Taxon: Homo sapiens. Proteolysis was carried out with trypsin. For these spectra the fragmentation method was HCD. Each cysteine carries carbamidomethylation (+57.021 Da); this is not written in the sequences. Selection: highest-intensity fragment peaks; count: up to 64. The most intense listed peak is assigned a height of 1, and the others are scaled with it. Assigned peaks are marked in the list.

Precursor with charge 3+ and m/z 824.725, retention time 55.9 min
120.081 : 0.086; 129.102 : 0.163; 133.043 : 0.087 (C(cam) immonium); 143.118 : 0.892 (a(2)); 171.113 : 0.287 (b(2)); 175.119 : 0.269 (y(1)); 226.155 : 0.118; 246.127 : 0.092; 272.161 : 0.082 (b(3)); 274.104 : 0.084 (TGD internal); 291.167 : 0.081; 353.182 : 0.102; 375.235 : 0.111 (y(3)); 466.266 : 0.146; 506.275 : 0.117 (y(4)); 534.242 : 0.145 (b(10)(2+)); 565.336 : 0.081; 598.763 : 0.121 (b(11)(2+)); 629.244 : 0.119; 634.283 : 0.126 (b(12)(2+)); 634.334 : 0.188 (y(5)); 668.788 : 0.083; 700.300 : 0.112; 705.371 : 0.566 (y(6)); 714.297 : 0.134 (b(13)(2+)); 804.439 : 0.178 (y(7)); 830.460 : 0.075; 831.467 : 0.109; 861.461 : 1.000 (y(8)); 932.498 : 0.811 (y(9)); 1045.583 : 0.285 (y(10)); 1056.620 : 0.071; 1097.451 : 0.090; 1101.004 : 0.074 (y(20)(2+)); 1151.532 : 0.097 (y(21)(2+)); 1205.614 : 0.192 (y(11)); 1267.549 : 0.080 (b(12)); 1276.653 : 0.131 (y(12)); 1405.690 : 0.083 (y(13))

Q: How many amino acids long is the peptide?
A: Length: 23 residues.

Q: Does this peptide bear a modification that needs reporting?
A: No modifications to list.

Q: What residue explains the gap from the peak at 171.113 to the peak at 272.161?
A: Here the gap is 101.048, a match for threonine (T) with its residue mass of 101.048.

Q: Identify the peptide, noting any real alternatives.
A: GITGDNKEHDEACLAGVAQMSIR
Match confidence: almost certain

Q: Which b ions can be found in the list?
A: b2, b3, b10, b11, b12 and b13.

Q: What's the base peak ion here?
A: It is y(8) at m/z 861.461: the last 8 residues (GVAQMSIR), charge 1+.

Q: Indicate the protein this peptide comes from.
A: WD repeat-containing protein 19 (WDR19, Q8NEZ3), residues 801 to 823.